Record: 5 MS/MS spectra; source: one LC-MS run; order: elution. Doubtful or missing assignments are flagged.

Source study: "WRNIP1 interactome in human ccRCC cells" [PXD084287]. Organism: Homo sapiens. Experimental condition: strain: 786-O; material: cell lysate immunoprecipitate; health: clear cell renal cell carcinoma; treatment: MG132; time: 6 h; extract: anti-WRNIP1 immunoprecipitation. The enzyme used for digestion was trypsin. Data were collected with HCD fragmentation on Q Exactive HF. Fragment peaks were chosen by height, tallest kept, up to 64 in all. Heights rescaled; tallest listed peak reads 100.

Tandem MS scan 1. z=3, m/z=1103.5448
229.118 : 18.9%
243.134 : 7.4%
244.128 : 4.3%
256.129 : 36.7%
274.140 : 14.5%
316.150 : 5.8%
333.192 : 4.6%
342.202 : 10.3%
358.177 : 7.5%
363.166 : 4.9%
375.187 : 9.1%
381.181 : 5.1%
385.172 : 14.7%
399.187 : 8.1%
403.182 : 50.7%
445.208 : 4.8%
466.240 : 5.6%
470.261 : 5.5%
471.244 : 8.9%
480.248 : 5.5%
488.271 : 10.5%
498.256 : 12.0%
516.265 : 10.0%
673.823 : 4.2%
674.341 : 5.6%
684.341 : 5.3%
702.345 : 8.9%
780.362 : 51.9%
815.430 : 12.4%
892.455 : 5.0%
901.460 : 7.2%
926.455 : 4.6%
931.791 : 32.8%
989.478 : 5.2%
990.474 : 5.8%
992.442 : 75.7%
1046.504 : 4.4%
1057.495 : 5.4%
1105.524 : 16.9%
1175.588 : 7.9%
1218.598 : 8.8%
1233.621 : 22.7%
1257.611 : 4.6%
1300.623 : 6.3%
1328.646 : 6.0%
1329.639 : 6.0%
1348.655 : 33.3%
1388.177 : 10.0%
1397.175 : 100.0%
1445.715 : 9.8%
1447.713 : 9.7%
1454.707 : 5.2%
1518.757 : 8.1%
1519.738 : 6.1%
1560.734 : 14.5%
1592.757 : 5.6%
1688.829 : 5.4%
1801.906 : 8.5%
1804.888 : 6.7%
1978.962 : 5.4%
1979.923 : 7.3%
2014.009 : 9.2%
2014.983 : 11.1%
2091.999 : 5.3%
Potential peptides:
* SSVELPPYSGTVLC(pam)GTQAVDKLPDGQEYQR	likely
Fragment annotation:
229.118 : 18.9% [internal-VE]
243.134 : 7.4% [internal-EL]
244.128 : 4.3% [internal-DK]
256.129 : 36.7% [b3-H2O]
274.140 : 14.5% [b3]
316.150 : 5.8% [internal-SVE]
333.192 : 4.6% [?]
342.202 : 10.3% [internal-VEL]
358.177 : 7.5% [internal-PPY]
363.166 : 4.9% [?]
375.187 : 9.1% [a4]
381.181 : 5.1% [?]
385.172 : 14.7% [b4-H2O]
399.187 : 8.1% [?]
403.182 : 50.7% [b4]
445.208 : 4.8% [internal-PPYS]
466.240 : 5.6% [y3]
470.261 : 5.5% [?]
471.244 : 8.9% [?]
480.248 : 5.5% [?]
488.271 : 10.5% [a5]
498.256 : 12.0% [b5-H2O]
516.265 : 10.0% [b5]
673.823 : 4.2% [?]
674.341 : 5.6% [?]
684.341 : 5.3% [?]
702.345 : 8.9% [?]
780.362 : 51.9% [y6]
815.430 : 12.4% [?]
892.455 : 5.0% [?]
901.460 : 7.2% [?]
926.455 : 4.6% [?]
931.791 : 32.8% [?]
989.478 : 5.2% [?]
990.474 : 5.8% [?]
992.442 : 75.7% [y8]
1046.504 : 4.4% [y18 2+]
1057.495 : 5.4% [?]
1105.524 : 16.9% [y9]
1175.588 : 7.9% [?]
1218.598 : 8.8% [y22 2+]
1233.621 : 22.7% [y10]
1257.611 : 4.6% [?]
1300.623 : 6.3% [?]
1328.646 : 6.0% [?]
1329.639 : 6.0% [?]
1348.655 : 33.3% [y11]
1388.177 : 10.0% [y25-H2O 2+]
1397.175 : 100.0% [y25 2+]
1445.715 : 9.8% [?]
1447.713 : 9.7% [y12]
1454.707 : 5.2% [?]
1518.757 : 8.1% [y13]
1519.738 : 6.1% [?]
1560.734 : 14.5% [?]
1592.757 : 5.6% [?]
1688.829 : 5.4% [?]
1801.906 : 8.5% [?]
1804.888 : 6.7% [y16]
1978.962 : 5.4% [?]
1979.923 : 7.3% [?]
2014.009 : 9.2% [?]
2014.983 : 11.1% [?]
2091.999 : 5.3% [y18]

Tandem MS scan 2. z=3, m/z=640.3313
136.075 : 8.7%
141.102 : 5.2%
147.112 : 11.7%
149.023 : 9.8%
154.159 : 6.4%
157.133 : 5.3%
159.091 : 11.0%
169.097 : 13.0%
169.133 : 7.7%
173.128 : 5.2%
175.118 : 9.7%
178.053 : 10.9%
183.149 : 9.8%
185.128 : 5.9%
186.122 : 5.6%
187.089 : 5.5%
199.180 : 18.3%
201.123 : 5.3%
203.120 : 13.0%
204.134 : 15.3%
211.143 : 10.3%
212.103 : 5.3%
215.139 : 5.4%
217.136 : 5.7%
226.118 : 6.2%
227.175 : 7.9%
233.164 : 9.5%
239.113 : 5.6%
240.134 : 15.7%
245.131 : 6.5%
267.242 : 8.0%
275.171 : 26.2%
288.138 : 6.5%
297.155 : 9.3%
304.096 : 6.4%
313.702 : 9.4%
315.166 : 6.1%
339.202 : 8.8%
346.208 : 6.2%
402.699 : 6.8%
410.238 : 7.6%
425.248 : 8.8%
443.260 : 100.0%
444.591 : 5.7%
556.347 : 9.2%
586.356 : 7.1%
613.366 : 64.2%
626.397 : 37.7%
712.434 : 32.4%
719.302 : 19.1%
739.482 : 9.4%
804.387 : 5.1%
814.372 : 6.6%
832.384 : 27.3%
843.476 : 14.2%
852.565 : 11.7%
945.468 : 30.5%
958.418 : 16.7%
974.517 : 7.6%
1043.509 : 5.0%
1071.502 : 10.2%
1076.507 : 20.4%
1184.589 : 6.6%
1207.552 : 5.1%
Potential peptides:
* SKAEC(pam)EILMMVGLPAAGK	likely
Fragment annotation:
136.075 : 8.7% [?]
141.102 : 5.2% [internal-PA-CO]
147.112 : 11.7% [y1]
149.023 : 9.8% [?]
154.159 : 6.4% [?]
157.133 : 5.3% [?]
159.091 : 11.0% [?]
169.097 : 13.0% [internal-PA]
169.133 : 7.7% [?]
173.128 : 5.2% [?]
175.118 : 9.7% [?]
178.053 : 10.9% [?]
183.149 : 9.8% [internal-LP-CO]
185.128 : 5.9% [?]
186.122 : 5.6% [y2-H2O]
187.089 : 5.5% [?]
199.180 : 18.3% [internal-IL-CO]
201.123 : 5.3% [?]
203.120 : 13.0% [?]
204.134 : 15.3% [y2]
211.143 : 10.3% [internal-LP]
212.103 : 5.3% [?]
215.139 : 5.4% [?]
217.136 : 5.7% [internal-LM-CO]
226.118 : 6.2% [?]
227.175 : 7.9% [internal-IL]
233.164 : 9.5% [?]
239.113 : 5.6% [?]
240.134 : 15.7% [internal-PAA]
245.131 : 6.5% [internal-LM]
267.242 : 8.0% [?]
275.171 : 26.2% [y3]
288.138 : 6.5% [internal-MVG]
297.155 : 9.3% [internal-PAAG]
304.096 : 6.4% [internal-EC(pam)]
313.702 : 9.4% [?]
315.166 : 6.1% [?]
339.202 : 8.8% [internal-GLPA]
346.208 : 6.2% [y4]
402.699 : 6.8% [?]
410.238 : 7.6% [?]
425.248 : 8.8% [?]
443.260 : 100.0% [y5]
444.591 : 5.7% [?]
556.347 : 9.2% [y6]
586.356 : 7.1% [?]
613.366 : 64.2% [y7]
626.397 : 37.7% [?]
712.434 : 32.4% [y8]
719.302 : 19.1% [b6]
739.482 : 9.4% [?]
804.387 : 5.1% [a7]
814.372 : 6.6% [b7-H2O]
832.384 : 27.3% [b7]
843.476 : 14.2% [y9]
852.565 : 11.7% [?]
945.468 : 30.5% [b8]
958.418 : 16.7% [?]
974.517 : 7.6% [y10]
1043.509 : 5.0% [?]
1071.502 : 10.2% [?]
1076.507 : 20.4% [b9]
1184.589 : 6.6% [?]
1207.552 : 5.1% [b10]

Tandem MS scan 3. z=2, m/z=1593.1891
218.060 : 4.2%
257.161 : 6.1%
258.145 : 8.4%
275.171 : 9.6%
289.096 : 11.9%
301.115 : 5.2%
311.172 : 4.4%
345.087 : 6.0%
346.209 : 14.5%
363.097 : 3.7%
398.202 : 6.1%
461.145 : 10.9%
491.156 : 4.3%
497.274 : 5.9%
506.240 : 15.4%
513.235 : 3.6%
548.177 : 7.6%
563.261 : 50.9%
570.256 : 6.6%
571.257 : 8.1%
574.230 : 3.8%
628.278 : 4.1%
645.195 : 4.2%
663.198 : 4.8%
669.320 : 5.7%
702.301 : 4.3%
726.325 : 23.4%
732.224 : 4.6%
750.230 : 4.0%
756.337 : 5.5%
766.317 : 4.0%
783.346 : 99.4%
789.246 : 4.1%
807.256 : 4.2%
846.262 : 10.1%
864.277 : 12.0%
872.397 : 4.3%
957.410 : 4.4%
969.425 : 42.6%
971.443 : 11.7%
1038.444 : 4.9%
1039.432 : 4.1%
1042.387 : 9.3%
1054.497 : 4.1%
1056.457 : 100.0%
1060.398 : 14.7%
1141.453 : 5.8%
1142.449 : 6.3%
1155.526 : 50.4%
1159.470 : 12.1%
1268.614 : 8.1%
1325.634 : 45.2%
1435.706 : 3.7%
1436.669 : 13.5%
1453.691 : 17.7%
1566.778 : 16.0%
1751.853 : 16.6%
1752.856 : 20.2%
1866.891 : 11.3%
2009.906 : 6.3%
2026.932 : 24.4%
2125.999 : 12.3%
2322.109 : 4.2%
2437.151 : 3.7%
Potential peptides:
* DSC(cam)QGDSGGPVVC(cam)N(deam)GQLQGIVSWGYGC(cam)AQK	very likely
Fragment annotation:
218.060 : 4.2% [internal-GC(cam)]
257.161 : 6.1% [y2-H2O]
258.145 : 8.4% [y2-NH3]
275.171 : 9.6% [y2]
289.096 : 11.9% [internal-C(cam)Q]
301.115 : 5.2% [internal-QGD]
311.172 : 4.4% [internal-GGPV]
345.087 : 6.0% [b3-H2O]
346.209 : 14.5% [y3]
363.097 : 3.7% [b3]
398.202 : 6.1% [?]
461.145 : 10.9% [internal-C(cam)QGD]
491.156 : 4.3% [b4]
497.274 : 5.9% [?]
506.240 : 15.4% [y4]
513.235 : 3.6% [?]
548.177 : 7.6% [b5]
563.261 : 50.9% [y5]
570.256 : 6.6% [?]
571.257 : 8.1% [internal-PVVC(cam)N(deam)]
574.230 : 3.8% [?]
628.278 : 4.1% [internal-PVVC(cam)N(deam)G]
645.195 : 4.2% [b6-H2O]
663.198 : 4.8% [b6]
669.320 : 5.7% [?]
702.301 : 4.3% [?]
726.325 : 23.4% [y6]
732.224 : 4.6% [b7-H2O]
750.230 : 4.0% [b7]
756.337 : 5.5% [?]
766.317 : 4.0% [y7-NH3]
783.346 : 99.4% [y7]
789.246 : 4.1% [b8-H2O]
807.256 : 4.2% [b8]
846.262 : 10.1% [b9-H2O]
864.277 : 12.0% [b9]
872.397 : 4.3% [?]
957.410 : 4.4% [?]
969.425 : 42.6% [y8]
971.443 : 11.7% [?]
1038.444 : 4.9% [y9-H2O]
1039.432 : 4.1% [y9-NH3]
1042.387 : 9.3% [b11-H2O]
1054.497 : 4.1% [y19-H2O 2+]
1056.457 : 100.0% [y9]
1060.398 : 14.7% [b11]
1141.453 : 5.8% [b12-H2O]
1142.449 : 6.3% [b12-NH3]
1155.526 : 50.4% [y10]
1159.470 : 12.1% [b12]
1268.614 : 8.1% [y11]
1325.634 : 45.2% [y12]
1435.706 : 3.7% [?]
1436.669 : 13.5% [y13-NH3]
1453.691 : 17.7% [y13]
1566.778 : 16.0% [y14]
1751.853 : 16.6% [y16]
1752.856 : 20.2% [y16 13C]
1866.891 : 11.3% [y17]
2009.906 : 6.3% [?]
2026.932 : 24.4% [?]
2125.999 : 12.3% [y19]
2322.109 : 4.2% [y21]
2437.151 : 3.7% [?]

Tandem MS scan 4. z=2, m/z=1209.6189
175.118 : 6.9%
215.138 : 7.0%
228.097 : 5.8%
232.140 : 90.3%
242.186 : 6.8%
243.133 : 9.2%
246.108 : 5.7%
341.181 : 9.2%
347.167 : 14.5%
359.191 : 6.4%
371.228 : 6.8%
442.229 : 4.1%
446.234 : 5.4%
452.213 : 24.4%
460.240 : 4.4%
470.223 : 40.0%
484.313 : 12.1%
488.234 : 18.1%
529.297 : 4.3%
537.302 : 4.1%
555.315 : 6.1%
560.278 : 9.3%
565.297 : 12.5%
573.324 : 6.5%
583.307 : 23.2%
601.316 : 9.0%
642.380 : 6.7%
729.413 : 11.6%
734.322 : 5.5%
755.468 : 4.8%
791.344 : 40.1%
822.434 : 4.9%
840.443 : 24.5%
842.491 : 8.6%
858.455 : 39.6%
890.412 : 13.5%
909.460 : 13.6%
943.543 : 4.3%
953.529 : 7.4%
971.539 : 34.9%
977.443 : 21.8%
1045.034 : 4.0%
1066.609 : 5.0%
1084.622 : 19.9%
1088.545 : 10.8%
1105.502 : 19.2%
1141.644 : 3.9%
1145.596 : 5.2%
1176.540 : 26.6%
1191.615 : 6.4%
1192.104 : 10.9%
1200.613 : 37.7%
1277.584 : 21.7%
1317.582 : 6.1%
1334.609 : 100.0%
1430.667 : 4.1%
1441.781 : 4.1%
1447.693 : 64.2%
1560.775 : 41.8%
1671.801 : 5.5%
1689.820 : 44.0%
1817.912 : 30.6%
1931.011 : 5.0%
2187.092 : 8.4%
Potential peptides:
* ELSGTIKEILGTAQSVGC(pam)NVDGR	very likely
Fragment annotation:
175.118 : 6.9% [y1]
215.138 : 7.0% [a2]
228.097 : 5.8% [internal-SGT-H2O]
232.140 : 90.3% [y2]
242.186 : 6.8% [internal-IK]
243.133 : 9.2% [b2]
246.108 : 5.7% [internal-SGT]
341.181 : 9.2% [?]
347.167 : 14.5% [y3]
359.191 : 6.4% [internal-LSGT]
371.228 : 6.8% [internal-IKE]
442.229 : 4.1% [?]
446.234 : 5.4% [y4]
452.213 : 24.4% [?]
460.240 : 4.4% [a5]
470.223 : 40.0% [b5-H2O]
484.313 : 12.1% [internal-IKEI]
488.234 : 18.1% [b5]
529.297 : 4.3% [?]
537.302 : 4.1% [?]
555.315 : 6.1% [?]
560.278 : 9.3% [y5]
565.297 : 12.5% [?]
573.324 : 6.5% [a6]
583.307 : 23.2% [b6-H2O]
601.316 : 9.0% [b6]
642.380 : 6.7% [?]
729.413 : 11.6% [b7]
734.322 : 5.5% [y6]
755.468 : 4.8% [?]
791.344 : 40.1% [y7]
822.434 : 4.9% [?]
840.443 : 24.5% [b8-H2O]
842.491 : 8.6% [?]
858.455 : 39.6% [b8]
890.412 : 13.5% [y8]
909.460 : 13.6% [y17 2+]
943.543 : 4.3% [a9]
953.529 : 7.4% [b9-H2O]
971.539 : 34.9% [b9]
977.443 : 21.8% [y9]
1045.034 : 4.0% [y20 2+]
1066.609 : 5.0% [b10-H2O]
1084.622 : 19.9% [b10]
1088.545 : 10.8% [y21 2+]
1105.502 : 19.2% [y10]
1141.644 : 3.9% [b11]
1145.596 : 5.2% [?]
1176.540 : 26.6% [y11]
1191.615 : 6.4% [?]
1192.104 : 10.9% [?]
1200.613 : 37.7% [precursor-H2O 2+]
1277.584 : 21.7% [y12]
1317.582 : 6.1% [y13-NH3]
1334.609 : 100.0% [y13]
1430.667 : 4.1% [y14-NH3]
1441.781 : 4.1% [b14]
1447.693 : 64.2% [y14]
1560.775 : 41.8% [y15]
1671.801 : 5.5% [y16-H2O]
1689.820 : 44.0% [y16]
1817.912 : 30.6% [y17]
1931.011 : 5.0% [y18]
2187.092 : 8.4% [b21]

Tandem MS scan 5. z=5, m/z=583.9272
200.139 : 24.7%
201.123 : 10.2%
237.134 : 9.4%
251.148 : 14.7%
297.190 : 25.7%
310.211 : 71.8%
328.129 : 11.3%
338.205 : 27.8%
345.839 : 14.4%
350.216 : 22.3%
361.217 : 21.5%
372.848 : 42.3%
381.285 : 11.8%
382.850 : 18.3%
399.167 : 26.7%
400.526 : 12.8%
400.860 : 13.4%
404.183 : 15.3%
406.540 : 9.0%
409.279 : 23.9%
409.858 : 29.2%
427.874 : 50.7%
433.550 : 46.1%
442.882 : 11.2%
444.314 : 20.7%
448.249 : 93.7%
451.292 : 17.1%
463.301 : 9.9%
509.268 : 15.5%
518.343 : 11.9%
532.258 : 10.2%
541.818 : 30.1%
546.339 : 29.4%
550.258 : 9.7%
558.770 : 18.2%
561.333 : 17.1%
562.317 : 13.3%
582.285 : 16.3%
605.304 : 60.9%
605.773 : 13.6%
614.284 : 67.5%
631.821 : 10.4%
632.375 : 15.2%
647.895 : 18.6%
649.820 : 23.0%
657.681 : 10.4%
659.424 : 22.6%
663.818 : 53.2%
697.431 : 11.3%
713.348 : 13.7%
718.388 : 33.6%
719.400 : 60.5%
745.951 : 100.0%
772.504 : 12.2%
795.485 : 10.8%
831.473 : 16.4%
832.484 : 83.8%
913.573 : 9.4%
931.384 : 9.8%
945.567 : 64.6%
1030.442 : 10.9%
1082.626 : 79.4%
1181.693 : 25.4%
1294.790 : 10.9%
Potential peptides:
* PAKPDEKGEM(ox)QVVPVLVHLLSAISSVR	near certain
Fragment annotation:
200.139 : 24.7% [internal-AK]
201.123 : 10.2% [internal-LS]
237.134 : 9.4% [internal-VH]
251.148 : 14.7% [internal-HL]
297.190 : 25.7% [b3]
310.211 : 71.8% [internal-PVL]
328.129 : 11.3% [?]
338.205 : 27.8% [?]
345.839 : 14.4% [?]
350.216 : 22.3% [internal-LVH]
361.217 : 21.5% [y3]
372.848 : 42.3% [?]
381.285 : 11.8% [?]
382.850 : 18.3% [?]
399.167 : 26.7% [?]
400.526 : 12.8% [?]
400.860 : 13.4% [?]
404.183 : 15.3% [?]
406.540 : 9.0% [?]
409.279 : 23.9% [internal-VPVL]
409.858 : 29.2% [b11 3+]
427.874 : 50.7% [?]
433.550 : 46.1% [?]
442.882 : 11.2% [b12 3+]
444.314 : 20.7% [?]
448.249 : 93.7% [y4]
451.292 : 17.1% [?]
463.301 : 9.9% [internal-LVHL]
509.268 : 15.5% [b5]
518.343 : 11.9% [?]
532.258 : 10.2% [?]
541.818 : 30.1% [y10 2+]
546.339 : 29.4% [internal-PVLVH]
550.258 : 9.7% [b10 2+]
558.770 : 18.2% [?]
561.333 : 17.1% [y5]
562.317 : 13.3% [?]
582.285 : 16.3% [?]
605.304 : 60.9% [?]
605.773 : 13.6% [b11-NH3 2+]
614.284 : 67.5% [b11 2+]
631.821 : 10.4% [?]
632.375 : 15.2% [y6]
647.895 : 18.6% [y12 2+]
649.820 : 23.0% [?]
657.681 : 10.4% [b18 3+]
659.424 : 22.6% [internal-PVLVHL]
663.818 : 53.2% [b12 2+]
697.431 : 11.3% [y13 2+]
713.348 : 13.7% [b13 2+]
718.388 : 33.6% [?]
719.400 : 60.5% [y7]
745.951 : 100.0% [y14 2+]
772.504 : 12.2% [?]
795.485 : 10.8% [y15 2+]
831.473 : 16.4% [?]
832.484 : 83.8% [y8]
913.573 : 9.4% [?]
931.384 : 9.8% [?]
945.567 : 64.6% [y9]
1030.442 : 10.9% [?]
1082.626 : 79.4% [y10]
1181.693 : 25.4% [y11]
1294.790 : 10.9% [?]